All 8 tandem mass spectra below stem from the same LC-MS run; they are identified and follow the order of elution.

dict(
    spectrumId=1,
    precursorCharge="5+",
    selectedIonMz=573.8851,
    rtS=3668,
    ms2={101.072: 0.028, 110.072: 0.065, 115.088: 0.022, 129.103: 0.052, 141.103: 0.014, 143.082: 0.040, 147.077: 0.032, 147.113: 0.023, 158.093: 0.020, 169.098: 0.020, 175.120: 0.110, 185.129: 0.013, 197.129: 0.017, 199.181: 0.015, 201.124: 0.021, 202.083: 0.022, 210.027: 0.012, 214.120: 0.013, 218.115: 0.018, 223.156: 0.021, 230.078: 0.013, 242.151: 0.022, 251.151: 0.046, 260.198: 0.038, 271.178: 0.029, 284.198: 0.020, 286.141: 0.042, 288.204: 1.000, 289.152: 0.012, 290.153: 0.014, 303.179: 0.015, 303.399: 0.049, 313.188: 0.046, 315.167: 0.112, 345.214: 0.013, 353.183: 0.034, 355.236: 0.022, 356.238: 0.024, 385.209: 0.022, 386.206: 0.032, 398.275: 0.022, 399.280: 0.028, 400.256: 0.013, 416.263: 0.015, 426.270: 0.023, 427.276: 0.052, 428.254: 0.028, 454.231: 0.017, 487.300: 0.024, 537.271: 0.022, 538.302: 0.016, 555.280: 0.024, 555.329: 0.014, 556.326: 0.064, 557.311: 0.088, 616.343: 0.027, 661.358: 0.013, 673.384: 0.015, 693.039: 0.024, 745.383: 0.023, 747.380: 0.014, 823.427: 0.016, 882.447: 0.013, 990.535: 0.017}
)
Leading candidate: NDQIHQAEFHHQQIKEHEEAIQR [0.90]
Mods: none
Calculated monoisotopic mass: 2864.3702 Da
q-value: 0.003
Fragment ions: 101.07 -> Q immonium, 110.07 -> H immonium, 158.09 -> y1-NH3, 175.12 -> y1, 202.08 -> a2, 230.08 -> b2, 303.18 -> y2, 416.26 -> y3, 487.30 -> y4, 616.34 -> y5, 745.38 -> y6, 823.43 -> y13++, 882.45 -> y7

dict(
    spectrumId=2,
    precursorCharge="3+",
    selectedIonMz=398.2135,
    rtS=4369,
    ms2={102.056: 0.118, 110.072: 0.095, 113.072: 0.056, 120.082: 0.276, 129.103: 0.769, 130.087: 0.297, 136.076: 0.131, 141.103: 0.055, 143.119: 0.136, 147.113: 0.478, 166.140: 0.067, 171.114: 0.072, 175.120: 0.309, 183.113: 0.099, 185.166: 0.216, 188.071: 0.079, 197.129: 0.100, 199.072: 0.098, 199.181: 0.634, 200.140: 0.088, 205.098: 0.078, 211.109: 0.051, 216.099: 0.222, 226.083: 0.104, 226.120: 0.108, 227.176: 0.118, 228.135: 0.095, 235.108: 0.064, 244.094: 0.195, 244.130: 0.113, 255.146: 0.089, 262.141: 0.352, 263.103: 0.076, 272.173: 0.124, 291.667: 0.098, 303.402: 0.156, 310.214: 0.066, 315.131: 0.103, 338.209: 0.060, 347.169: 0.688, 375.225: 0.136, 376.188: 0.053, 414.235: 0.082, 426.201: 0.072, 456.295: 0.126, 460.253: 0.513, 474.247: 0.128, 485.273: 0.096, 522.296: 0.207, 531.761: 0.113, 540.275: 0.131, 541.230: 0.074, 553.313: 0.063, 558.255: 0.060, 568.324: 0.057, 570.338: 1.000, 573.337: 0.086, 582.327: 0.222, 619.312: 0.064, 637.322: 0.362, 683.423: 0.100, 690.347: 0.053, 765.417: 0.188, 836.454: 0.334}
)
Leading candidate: INEAKDFLDK [0.99]
Mods: none
Calculated monoisotopic mass: 1191.6136 Da
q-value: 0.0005
Fragment ions: 102.06 -> E immonium, 120.08 -> F immonium, 129.10 -> y1-H2O, 130.09 -> y1-NH3, 147.11 -> y1, 200.14 -> a2, 211.11 -> b2-NH3, 228.14 -> b2, 244.13 -> y2-H2O, 262.14 -> y2, 315.13 -> internal NEA, 375.23 -> y3, 376.19 -> internal DFL, 474.25 -> y8-H2O++, 522.30 -> y4, 531.76 -> y9-NH3++, 540.28 -> y9++, 619.31 -> y5-H2O, 637.32 -> y5, 765.42 -> y6, 836.45 -> y7

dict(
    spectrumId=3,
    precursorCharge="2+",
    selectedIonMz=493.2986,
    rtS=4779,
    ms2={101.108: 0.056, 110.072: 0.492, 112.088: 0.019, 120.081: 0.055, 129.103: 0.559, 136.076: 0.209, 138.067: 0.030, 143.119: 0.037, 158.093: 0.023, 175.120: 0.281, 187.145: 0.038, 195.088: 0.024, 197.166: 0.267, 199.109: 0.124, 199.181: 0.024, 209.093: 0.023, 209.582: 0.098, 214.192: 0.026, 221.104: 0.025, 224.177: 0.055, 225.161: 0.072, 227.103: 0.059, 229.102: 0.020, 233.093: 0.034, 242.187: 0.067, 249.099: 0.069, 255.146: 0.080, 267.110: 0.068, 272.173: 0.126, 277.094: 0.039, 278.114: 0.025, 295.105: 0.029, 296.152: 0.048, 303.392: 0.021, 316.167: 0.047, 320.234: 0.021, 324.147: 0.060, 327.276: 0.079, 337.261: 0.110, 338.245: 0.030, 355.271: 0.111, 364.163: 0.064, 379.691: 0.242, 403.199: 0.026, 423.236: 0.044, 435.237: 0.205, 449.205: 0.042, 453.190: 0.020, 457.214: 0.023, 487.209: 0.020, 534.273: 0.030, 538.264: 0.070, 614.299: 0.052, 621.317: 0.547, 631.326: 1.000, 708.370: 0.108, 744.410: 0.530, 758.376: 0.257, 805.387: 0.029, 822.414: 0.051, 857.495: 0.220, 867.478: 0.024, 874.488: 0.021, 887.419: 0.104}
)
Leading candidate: KIIPMLDR [0.99]
Mods: none
Calculated monoisotopic mass: 984.5790 Da
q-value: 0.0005
Fragment ions: 101.11 -> a1, 112.09 -> R-NH3 immonium, 158.09 -> y1-NH3, 175.12 -> y1, 214.19 -> a2, 224.18 -> b2-H2O, 225.16 -> b2-NH3, 242.19 -> b2, 316.17 -> y5++, 327.28 -> a3, 337.26 -> b3-H2O, 338.25 -> b3-NH3, 355.27 -> b3, 457.21 -> internal PMLD, 534.27 -> y4, 614.30 -> y5-NH3, 631.33 -> y5, 744.41 -> y6, 857.50 -> y7

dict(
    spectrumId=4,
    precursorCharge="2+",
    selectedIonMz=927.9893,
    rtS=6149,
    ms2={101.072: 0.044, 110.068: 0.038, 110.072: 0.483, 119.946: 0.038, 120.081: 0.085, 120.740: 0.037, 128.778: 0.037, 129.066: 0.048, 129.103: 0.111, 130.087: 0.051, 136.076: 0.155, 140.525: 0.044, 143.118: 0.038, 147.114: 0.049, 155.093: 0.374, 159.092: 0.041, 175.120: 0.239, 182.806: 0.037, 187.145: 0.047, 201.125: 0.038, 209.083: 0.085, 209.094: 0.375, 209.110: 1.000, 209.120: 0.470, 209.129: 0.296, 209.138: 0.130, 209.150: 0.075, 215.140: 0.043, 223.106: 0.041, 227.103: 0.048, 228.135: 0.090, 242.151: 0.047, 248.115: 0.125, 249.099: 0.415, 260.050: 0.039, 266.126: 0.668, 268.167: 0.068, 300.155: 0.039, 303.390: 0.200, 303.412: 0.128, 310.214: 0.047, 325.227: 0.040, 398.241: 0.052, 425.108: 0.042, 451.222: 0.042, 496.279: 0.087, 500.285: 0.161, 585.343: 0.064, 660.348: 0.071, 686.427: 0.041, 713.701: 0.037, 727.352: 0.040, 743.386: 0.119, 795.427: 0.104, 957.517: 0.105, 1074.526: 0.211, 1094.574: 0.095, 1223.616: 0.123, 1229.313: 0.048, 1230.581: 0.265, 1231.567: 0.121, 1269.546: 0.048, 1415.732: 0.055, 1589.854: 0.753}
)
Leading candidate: HQPGLVEHTIGWPLDR [0.90]
Mods: none
Calculated monoisotopic mass: 1853.9537 Da
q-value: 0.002
Fragment ions: 101.07 -> Q immonium, 110.07 -> H immonium, 159.09 -> W immonium, 175.12 -> y1, 248.12 -> b2-H2O, 249.10 -> b2-NH3, 266.13 -> b2, 268.17 -> internal PGL, 496.28 -> internal PGLVE, 500.29 -> y4, 743.39 -> y6, 795.43 -> y14++, 957.52 -> y8, 1094.57 -> y9, 1223.62 -> y10, 1589.85 -> y14

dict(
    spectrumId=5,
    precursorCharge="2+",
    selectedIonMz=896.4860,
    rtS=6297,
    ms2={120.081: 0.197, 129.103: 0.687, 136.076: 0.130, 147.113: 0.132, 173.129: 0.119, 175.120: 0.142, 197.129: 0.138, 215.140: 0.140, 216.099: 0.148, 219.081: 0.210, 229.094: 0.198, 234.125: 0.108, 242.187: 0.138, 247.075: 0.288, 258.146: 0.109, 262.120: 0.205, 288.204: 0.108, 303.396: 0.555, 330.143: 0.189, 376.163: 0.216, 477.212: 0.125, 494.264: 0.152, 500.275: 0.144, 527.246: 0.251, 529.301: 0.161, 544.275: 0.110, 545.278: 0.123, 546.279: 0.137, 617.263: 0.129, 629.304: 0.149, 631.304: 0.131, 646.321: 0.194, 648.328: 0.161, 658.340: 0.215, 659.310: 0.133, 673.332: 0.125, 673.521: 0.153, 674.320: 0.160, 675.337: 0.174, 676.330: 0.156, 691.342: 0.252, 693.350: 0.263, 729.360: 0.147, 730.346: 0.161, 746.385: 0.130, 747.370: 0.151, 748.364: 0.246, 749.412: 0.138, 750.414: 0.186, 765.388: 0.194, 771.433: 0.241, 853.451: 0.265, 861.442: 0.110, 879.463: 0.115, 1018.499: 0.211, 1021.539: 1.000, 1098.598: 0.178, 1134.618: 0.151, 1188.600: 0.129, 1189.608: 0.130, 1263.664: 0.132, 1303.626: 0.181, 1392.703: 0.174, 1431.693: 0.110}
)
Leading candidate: SAIKEEIPAPYVFAEK [0.90]
Mods: none
Calculated monoisotopic mass: 1790.9455 Da
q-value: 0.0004
Fragment ions: 120.08 -> F immonium, 129.10 -> y1-H2O, 136.08 -> Y immonium, 147.11 -> y1, 258.15 -> y2-H2O, 494.26 -> y4, 500.28 -> internal IKEE, 529.30 -> b5, 658.34 -> b6, 771.43 -> b7, 853.45 -> y7, 1021.54 -> y9, 1134.62 -> y10, 1263.66 -> y11, 1392.70 -> y12

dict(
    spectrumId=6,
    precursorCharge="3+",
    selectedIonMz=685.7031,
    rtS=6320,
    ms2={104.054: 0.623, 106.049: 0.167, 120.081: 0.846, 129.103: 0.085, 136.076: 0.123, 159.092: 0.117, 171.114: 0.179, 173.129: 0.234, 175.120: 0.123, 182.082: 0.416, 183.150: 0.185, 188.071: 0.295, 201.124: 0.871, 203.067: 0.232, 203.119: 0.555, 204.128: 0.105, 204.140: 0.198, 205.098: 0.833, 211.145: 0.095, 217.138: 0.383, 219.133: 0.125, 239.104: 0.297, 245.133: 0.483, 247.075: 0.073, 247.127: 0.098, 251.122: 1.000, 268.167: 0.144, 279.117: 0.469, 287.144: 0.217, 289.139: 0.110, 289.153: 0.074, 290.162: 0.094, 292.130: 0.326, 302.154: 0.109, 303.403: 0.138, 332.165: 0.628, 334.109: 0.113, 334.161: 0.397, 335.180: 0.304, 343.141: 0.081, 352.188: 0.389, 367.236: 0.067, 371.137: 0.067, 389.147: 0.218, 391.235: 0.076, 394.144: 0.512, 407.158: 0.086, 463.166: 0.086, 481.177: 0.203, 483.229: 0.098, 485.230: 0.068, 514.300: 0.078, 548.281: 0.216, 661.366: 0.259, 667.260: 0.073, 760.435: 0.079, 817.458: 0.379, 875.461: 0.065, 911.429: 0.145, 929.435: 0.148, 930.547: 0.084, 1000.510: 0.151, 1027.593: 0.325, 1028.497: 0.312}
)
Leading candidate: LDADREAASVPLGVLTSGQR [0.90]
Mods: none
Calculated monoisotopic mass: 2054.0756 Da
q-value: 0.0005
Fragment ions: 175.12 -> y1, 201.12 -> a2, 514.30 -> y10++, 548.28 -> y5, 661.37 -> y6, 760.44 -> y7, 817.46 -> y8, 911.43 -> b9-H2O, 929.44 -> b9, 930.55 -> y9, 1000.51 -> a10, 1027.59 -> y10, 1028.50 -> b10

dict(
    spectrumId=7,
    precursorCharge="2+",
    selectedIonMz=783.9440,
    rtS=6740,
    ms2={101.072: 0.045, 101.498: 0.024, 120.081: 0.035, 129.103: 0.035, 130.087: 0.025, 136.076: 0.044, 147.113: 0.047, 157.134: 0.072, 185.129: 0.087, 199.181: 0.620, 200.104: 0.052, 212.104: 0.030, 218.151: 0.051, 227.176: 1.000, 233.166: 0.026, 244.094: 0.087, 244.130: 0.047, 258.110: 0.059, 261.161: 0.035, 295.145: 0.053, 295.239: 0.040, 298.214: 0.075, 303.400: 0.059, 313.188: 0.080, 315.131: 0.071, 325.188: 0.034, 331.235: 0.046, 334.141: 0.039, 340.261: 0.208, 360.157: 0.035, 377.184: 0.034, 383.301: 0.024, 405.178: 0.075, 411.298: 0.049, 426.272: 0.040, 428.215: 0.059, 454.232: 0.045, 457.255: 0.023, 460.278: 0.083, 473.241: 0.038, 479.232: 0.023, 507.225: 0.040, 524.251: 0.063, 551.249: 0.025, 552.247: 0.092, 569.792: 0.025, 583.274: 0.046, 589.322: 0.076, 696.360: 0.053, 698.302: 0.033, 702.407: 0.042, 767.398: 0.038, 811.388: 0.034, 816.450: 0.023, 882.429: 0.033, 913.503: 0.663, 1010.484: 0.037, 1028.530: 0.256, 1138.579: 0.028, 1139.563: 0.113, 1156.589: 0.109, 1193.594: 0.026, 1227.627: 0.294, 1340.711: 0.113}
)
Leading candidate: ILIAQDPNLEELAK [0.99]
Mods: none
Calculated monoisotopic mass: 1565.8665 Da
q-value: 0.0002
Fragment ions: 101.07 -> Q immonium, 129.10 -> y1-H2O, 130.09 -> y1-NH3, 147.11 -> y1, 157.13 -> internal IA-CO, 185.13 -> internal IA, 199.18 -> a2, 200.10 -> internal AQ, 212.10 -> internal PN, 218.15 -> y2, 227.18 -> b2, 244.09 -> internal QD, 298.21 -> internal LIA, 313.19 -> internal IAQ, 315.13 -> internal AQD, 325.19 -> internal PNL, 331.24 -> y3, 340.26 -> b3, 383.30 -> a4, 411.30 -> b4, 426.27 -> internal LIAQ, 428.22 -> internal IAQD, 454.23 -> internal PNLE, 457.26 -> y8++, 460.28 -> y4, 569.79 -> y10-H2O++, 583.27 -> internal PNLEE, 589.32 -> y5, 696.36 -> internal PNLEEL, 702.41 -> y6, 816.45 -> y7, 913.50 -> y8, 1028.53 -> y9, 1138.58 -> y10-H2O, 1139.56 -> y10-NH3, 1156.59 -> y10, 1227.63 -> y11, 1340.71 -> y12

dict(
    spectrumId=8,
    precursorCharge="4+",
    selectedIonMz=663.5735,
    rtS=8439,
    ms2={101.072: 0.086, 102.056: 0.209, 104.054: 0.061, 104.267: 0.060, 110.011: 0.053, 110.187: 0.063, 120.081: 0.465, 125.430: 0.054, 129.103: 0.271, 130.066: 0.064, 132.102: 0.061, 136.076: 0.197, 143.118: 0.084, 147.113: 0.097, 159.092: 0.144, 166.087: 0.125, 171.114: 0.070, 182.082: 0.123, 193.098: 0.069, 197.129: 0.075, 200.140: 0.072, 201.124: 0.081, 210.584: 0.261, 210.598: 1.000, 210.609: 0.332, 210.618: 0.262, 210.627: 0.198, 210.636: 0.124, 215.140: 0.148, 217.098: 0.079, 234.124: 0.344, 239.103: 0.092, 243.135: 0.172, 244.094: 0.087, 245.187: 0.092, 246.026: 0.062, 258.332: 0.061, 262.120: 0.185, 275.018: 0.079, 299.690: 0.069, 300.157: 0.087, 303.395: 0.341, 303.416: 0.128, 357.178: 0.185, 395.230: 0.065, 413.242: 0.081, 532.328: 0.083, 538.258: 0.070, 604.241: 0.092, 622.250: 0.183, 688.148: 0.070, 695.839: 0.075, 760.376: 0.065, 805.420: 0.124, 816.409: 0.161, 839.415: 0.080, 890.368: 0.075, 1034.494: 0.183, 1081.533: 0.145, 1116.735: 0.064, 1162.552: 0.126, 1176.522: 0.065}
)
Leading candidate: NFSADSVEGILENLQNDGSEWAKK [0.90]
Mods: none
Calculated monoisotopic mass: 2650.2511 Da
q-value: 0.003
Fragment ions: 101.07 -> Q immonium, 102.06 -> E immonium, 120.08 -> F immonium, 129.10 -> y1-H2O, 147.11 -> y1, 159.09 -> W immonium, 234.12 -> a2, 262.12 -> b2, 300.16 -> internal EGI, 357.18 -> internal LEN, 413.24 -> internal EGIL, 532.33 -> y4, 604.24 -> b6-H2O, 622.25 -> b6, 805.42 -> y7, 816.41 -> y14++, 1034.49 -> y9, 1162.55 -> y10

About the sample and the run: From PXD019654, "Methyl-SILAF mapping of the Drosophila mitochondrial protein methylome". Source organism: Drosophila melanogaster. Enzyme: trypsin. Fragmentation type: HCD.